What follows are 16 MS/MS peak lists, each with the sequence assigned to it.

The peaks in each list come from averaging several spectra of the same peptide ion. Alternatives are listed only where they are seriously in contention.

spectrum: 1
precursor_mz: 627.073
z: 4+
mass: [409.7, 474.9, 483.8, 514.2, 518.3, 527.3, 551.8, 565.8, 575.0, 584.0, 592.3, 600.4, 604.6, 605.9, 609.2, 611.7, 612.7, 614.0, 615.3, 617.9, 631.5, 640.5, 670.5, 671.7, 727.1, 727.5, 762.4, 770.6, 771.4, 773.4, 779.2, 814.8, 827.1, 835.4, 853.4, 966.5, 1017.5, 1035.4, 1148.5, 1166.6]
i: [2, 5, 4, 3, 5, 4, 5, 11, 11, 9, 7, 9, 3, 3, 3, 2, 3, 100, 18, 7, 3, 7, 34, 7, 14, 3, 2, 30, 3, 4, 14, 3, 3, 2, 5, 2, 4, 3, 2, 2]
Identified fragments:
527.3: b10++
575.0: b11-H2O++
584.0: b11++
614.0: y10++
640.5: b12++
670.5: y11++
727.1: y12++
770.6: y13++ or b14++
779.2: y20+++
827.1: y14++
835.4: b8-H2O
853.4: b8
1166.6: b11
Suggested sequence: AVSEHDLTISLIPYTYHATVM(ox)K
Confidence: probable, 90%
Other contenders: none found

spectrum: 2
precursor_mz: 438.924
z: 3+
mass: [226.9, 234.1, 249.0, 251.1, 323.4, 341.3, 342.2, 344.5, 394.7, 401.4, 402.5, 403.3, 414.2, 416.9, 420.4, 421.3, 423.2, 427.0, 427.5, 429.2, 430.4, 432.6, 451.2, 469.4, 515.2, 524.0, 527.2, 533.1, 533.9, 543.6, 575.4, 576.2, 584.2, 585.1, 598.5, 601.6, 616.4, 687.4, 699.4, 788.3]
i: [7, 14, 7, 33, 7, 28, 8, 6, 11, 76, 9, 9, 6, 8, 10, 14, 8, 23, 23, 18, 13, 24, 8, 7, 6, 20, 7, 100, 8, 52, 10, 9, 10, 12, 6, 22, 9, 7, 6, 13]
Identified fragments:
251.1: b2
341.3: y3
344.5: y6++
394.7: y7++
401.4: y10+++
414.2: b3
469.4: y4
527.2: b4
533.1: y9++
585.1: b10++
601.6: y10++
616.4: y5
687.4: y6
699.4: b6
788.3: y7
Suggested sequence: IHYLTAFKPPK
Confidence: secure, 99%
Other contenders: none found

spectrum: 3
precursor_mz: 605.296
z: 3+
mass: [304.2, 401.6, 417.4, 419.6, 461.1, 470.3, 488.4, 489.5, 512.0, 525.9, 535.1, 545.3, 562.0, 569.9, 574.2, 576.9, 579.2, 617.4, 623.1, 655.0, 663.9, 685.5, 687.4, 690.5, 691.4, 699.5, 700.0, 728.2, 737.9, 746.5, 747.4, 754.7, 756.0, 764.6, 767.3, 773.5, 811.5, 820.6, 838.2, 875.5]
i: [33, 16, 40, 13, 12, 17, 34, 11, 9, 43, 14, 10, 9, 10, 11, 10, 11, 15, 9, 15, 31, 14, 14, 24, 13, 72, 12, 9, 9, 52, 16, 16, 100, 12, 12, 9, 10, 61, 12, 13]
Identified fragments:
304.2: y2
417.4: y3
470.3: b9++ or y4-H2O
488.4: y4
489.5: y4 M+1
525.9: b10-H2O++
535.1: b10++
617.4: y5
655.0: b12-H2O++
663.9: b12++
690.5: b13-H2O++
699.5: b13++
746.5: y6
747.4: y6 M+1
756.0: b14++
767.3: b7
811.5: b15-H2O++
820.6: b15++
875.5: y7
Suggested sequence: HLVSGLC(cam)ATEEEAIER
Confidence: secure, 99%
Other contenders: none found

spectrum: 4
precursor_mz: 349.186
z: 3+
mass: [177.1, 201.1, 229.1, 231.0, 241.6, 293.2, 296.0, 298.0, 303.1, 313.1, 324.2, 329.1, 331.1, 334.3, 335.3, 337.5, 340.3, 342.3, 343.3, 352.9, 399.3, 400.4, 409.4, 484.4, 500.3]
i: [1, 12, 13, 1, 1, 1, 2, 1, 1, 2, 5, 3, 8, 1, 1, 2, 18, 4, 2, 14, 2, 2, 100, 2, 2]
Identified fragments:
201.1: a2
229.1: b2
342.3: b3
352.9: y6++
409.4: y7++
500.3: y4
Suggested sequence: DLLGFTSHR
Confidence: secure, 99%
Other contenders: none found

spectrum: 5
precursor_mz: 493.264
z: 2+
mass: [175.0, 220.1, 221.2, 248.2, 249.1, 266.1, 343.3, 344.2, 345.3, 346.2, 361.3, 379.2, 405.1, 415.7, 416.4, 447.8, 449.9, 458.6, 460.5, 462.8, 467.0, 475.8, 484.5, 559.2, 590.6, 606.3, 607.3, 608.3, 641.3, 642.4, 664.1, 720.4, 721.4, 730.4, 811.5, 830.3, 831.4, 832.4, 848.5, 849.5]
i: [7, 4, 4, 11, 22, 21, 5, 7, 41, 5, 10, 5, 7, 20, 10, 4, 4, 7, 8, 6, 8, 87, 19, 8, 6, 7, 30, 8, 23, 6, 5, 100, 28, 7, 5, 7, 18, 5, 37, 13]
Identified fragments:
175.0: y1
248.2: b2-H2O
249.1: b2-NH3
266.1: b2
345.3: y3
379.2: b3
415.7: y7-H2O++
484.5: p-H2O++
607.3: y5
608.3: y5 M+1
641.3: b5
642.4: b5 M+1
720.4: y6
721.4: y6 M+1
811.5: b7
831.4: y7-NH3
832.4: y7-NH3 M+1
848.5: y7
849.5: y7 M+1
Suggested sequence: HQLFDAVR
Confidence: secure, 99%
Other contenders: none found

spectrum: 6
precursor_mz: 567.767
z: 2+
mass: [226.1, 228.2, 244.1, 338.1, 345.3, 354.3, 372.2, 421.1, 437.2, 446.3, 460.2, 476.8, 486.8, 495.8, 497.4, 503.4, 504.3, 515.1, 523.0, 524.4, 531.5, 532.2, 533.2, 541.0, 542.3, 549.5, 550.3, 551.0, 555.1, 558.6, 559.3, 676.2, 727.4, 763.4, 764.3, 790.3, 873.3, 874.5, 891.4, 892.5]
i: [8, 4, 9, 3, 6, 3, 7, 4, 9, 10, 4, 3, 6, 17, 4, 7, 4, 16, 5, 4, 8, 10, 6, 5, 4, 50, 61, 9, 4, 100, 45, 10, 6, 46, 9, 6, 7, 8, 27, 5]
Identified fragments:
226.1: b3-H2O
244.1: b3 or y2
345.3: y3
354.3: b4-H2O
372.2: b4
437.2: y8-H2O++
446.3: y8++
460.2: y4
495.8: y9++
542.3: b6-H2O
558.6: p-H2O++
676.2: y6
763.4: y7
764.3: y7 M+1
790.3: b8
891.4: y8 or b9
Suggested sequence: GSVQSTDDTPK
Confidence: secure, 99%
Other contenders: none found

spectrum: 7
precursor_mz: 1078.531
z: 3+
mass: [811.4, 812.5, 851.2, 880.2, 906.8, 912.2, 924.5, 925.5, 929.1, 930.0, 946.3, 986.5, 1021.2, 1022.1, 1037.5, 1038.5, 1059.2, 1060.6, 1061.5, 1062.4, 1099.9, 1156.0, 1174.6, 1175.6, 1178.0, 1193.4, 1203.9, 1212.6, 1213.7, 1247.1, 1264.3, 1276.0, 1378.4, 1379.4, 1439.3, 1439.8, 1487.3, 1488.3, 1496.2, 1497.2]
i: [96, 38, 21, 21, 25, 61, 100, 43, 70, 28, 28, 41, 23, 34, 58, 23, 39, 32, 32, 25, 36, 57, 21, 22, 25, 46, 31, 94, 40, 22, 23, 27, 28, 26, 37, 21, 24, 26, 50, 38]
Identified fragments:
811.4: y8
812.5: y8 M+1
851.2: y15++ or a9
912.2: y26+++
924.5: y9
925.5: y9 M+1
929.1: y17++
986.5: y18++
1037.5: y10
1038.5: y10 M+1
1156.0: b22++
1174.6: y11
1178.0: y22++
1247.1: y23++
1496.2: b29++
Suggested sequence: C(pyrocam)QGGNNAGHTIVANGVTYDFHILPSGLVNPK
Confidence: probable, 90%
Other contenders: none found

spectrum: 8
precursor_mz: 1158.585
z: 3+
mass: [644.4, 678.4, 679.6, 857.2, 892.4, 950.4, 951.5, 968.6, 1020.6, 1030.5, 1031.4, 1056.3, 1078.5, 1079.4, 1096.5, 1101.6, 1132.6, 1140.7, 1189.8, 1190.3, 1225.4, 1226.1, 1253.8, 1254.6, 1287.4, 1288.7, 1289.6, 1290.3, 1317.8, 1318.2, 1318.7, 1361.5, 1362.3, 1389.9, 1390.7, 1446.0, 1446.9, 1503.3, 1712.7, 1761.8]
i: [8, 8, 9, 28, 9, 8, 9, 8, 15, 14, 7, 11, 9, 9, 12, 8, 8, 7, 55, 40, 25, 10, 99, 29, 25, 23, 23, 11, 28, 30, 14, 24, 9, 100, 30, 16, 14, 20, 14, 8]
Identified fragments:
644.4: y12++
678.4: b6-H2O
857.2: y17++
892.4: y18++
950.4: b10-H2O
951.5: b10-NH3
968.6: b10
1020.6: y22++
1030.5: y9
1031.4: y9 M+1
1056.3: y23++
1078.5: b12-H2O
1079.4: b12-NH3
1096.5: b12
1101.6: y10
1189.8: y26++
1225.4: y27++
1253.8: y28++
1287.4: y12
1289.6: y29++
1317.8: y30++
1361.5: y31++
1389.9: y32++
1446.0: y33++
1503.3: y34++
1712.7: y17
1761.8: b21
Suggested sequence: ELLLNIGSGAGAAPVAGGAAAPAAADGEAPAEEKEEAK
Confidence: probable, 90%
Other contenders: none found

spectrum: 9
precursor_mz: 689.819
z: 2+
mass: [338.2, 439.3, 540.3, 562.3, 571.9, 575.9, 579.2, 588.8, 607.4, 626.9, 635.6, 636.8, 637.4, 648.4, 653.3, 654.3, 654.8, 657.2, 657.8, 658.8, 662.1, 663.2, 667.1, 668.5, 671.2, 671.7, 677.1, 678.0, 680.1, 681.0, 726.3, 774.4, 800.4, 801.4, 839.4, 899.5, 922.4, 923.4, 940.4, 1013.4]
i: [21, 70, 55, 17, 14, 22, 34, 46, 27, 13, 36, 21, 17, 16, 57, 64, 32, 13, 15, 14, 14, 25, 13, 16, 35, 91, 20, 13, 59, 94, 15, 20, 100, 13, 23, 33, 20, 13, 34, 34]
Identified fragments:
338.2: y2
439.3: y3
540.3: y4
562.3: b5-NH3
579.2: b5
588.8: y9++
653.3: y5
681.0: p-H2O++
726.3: b6
800.4: y6
801.4: y6 M+1
839.4: b7
899.5: y7
922.4: b8-H2O
940.4: b8
1013.4: y8
Suggested sequence: DSYNVM(ox)LTTYR
Confidence: secure, 99%
Other contenders: none found

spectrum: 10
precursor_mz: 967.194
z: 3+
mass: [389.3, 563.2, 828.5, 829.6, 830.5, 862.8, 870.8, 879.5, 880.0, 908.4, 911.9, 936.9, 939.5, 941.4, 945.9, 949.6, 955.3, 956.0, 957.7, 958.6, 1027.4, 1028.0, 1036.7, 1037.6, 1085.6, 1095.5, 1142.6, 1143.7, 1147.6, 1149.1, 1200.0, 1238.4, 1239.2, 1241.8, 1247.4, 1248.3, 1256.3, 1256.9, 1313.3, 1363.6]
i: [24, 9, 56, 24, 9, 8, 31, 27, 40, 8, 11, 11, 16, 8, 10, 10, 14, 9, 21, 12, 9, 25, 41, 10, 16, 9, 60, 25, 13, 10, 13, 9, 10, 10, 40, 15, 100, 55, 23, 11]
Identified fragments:
389.3: y3
828.5: y7
829.6: y7 M+1
862.8: y23+++
879.5: b16++
908.4: b17++ or b8-H2O
939.5: y8-H2O
1028.0: b19-NH3++ or b19-H2O++
1036.7: b19++
1085.6: y9
1142.6: y10
1143.7: y10 M+1
1149.1: b21++
1200.0: b22++
1241.8: y11
1247.4: b23-H2O++
1256.3: b23++
1363.6: b25++
Suggested sequence: ESPRPLVFLGYVVSNVGQEPQTILTR
Confidence: probable, 90%
Other contenders: none found

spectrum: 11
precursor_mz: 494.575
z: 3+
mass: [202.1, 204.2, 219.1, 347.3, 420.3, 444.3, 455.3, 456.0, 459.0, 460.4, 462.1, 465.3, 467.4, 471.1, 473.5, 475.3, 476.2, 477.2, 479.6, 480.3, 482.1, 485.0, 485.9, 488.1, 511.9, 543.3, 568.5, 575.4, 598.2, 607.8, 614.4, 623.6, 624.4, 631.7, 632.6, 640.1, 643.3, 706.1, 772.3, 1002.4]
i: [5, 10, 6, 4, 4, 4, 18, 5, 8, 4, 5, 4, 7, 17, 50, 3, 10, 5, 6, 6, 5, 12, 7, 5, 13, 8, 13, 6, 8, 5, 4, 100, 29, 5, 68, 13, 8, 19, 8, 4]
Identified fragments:
204.2: y2
219.1: b2
420.3: b7++
455.3: y7++
471.1: y11+++
480.3: y4
511.9: y8++
568.5: y9++
575.4: b9++
623.6: y10-H2O++
632.6: y10++
640.1: b10++
643.3: y5
706.1: y11++
772.3: y6
1002.4: b8
Suggested sequence: AM(ox)QLLHEYFEGK
Confidence: secure, 99%
Other contenders: none found

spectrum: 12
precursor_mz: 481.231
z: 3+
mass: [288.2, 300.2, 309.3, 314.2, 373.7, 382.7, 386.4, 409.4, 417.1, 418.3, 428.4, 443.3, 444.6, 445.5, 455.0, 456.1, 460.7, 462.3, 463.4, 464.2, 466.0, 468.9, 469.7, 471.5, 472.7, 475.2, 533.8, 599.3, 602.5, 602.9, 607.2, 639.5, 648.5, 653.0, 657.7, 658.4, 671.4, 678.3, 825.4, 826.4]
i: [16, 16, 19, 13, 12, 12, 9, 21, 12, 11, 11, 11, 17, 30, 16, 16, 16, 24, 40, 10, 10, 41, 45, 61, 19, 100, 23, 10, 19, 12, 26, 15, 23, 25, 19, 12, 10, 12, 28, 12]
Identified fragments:
309.3: b5++
382.7: b6++
409.4: b7-H2O++
475.2: p-H2O+++
533.8: y8++
602.5: y9++
607.2: y4
648.5: b10++
653.0: y10++
678.3: y5
825.4: y6
826.4: y6 M+1
Suggested sequence: HTHIQFAHC(cam)YK
Confidence: secure, 99%
Other contenders: none found

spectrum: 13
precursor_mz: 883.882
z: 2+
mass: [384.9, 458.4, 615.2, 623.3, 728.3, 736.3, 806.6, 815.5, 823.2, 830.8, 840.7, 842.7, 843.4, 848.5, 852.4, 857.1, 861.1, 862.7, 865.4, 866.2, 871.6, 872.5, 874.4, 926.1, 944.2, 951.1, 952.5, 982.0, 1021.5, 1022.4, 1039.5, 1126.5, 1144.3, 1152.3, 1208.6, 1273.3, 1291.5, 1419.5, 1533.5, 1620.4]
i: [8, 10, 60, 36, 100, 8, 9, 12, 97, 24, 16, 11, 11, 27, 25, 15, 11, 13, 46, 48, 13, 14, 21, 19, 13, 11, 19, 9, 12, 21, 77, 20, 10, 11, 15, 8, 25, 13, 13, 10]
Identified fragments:
384.9: b3
615.2: b5
623.3: y5
728.3: b6
736.3: y6
815.5: b7
823.2: y7
944.2: b8
952.5: y8
1021.5: y9-H2O
1022.4: y9-NH3
1039.5: y9
1126.5: b10-H2O
1144.3: b10
1152.3: y10
1291.5: b11
1419.5: b12
1533.5: b13
1620.4: b14
Suggested sequence: C(pyrocam)LQDDISESLM(ox)QNSK
Confidence: secure, 99%
Other contenders: none found

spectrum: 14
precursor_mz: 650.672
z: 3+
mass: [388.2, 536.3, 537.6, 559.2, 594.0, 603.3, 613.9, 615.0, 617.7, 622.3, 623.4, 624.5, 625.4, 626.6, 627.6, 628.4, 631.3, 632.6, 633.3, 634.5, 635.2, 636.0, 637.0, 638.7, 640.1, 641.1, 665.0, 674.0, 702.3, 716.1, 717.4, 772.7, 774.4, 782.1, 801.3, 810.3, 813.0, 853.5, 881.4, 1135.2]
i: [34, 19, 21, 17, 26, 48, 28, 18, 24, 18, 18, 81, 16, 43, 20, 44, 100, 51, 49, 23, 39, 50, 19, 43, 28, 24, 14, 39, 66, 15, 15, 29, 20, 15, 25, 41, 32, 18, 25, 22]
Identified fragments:
388.2: y4
603.3: y6 or b6
617.7: y11++
702.3: y7
774.4: y14++
782.1: b14++
810.3: b15++
881.4: y16++
Suggested sequence: GMTIEALQQYIVSQGPSK
Confidence: probable, 90%
Other contenders: none found

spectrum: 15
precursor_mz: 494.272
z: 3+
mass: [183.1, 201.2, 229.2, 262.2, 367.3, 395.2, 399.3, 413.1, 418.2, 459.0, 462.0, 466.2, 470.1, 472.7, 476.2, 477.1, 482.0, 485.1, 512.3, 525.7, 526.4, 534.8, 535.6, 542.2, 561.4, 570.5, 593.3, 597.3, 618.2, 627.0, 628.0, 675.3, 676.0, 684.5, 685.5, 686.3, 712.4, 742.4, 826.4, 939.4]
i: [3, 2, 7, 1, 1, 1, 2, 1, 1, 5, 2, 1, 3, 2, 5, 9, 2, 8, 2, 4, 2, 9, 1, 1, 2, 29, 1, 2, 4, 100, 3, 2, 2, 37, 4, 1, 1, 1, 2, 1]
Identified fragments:
201.2: a2
229.2: b2
399.3: y3
477.1: b9-NH3++
512.3: y4
534.8: y9++
561.4: y10-H2O++
570.5: y10++
627.0: y11++
684.5: y12++
712.4: y6
Suggested sequence: IDIAELNSLIHDK
Confidence: secure, 99%
Other contenders: none found

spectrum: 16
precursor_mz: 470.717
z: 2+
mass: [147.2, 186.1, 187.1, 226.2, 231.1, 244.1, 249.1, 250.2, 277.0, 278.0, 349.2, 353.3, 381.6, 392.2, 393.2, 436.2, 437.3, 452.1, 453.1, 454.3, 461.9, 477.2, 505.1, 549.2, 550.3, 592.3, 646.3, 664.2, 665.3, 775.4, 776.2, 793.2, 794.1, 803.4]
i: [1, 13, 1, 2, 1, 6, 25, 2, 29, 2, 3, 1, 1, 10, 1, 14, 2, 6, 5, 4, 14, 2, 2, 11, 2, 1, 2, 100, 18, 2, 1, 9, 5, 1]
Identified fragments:
244.1: y2-H2O
249.1: a2
277.0: b2
349.2: y3
392.2: b3
393.2: b3 M+1
436.2: y4
437.3: y4 M+1
461.9: p-H2O++
477.2: a4
505.1: b4
549.2: y5
550.3: y5 M+1
664.2: y6
665.3: y6 M+1
793.2: y7
Suggested sequence: FEDLSSDK
Confidence: secure, 99%
Other contenders: none found

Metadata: Origin (species): Schizosaccharomyces pombe. Fragmentation type: CID. Fragment m/z values are accurate only to about 0.5.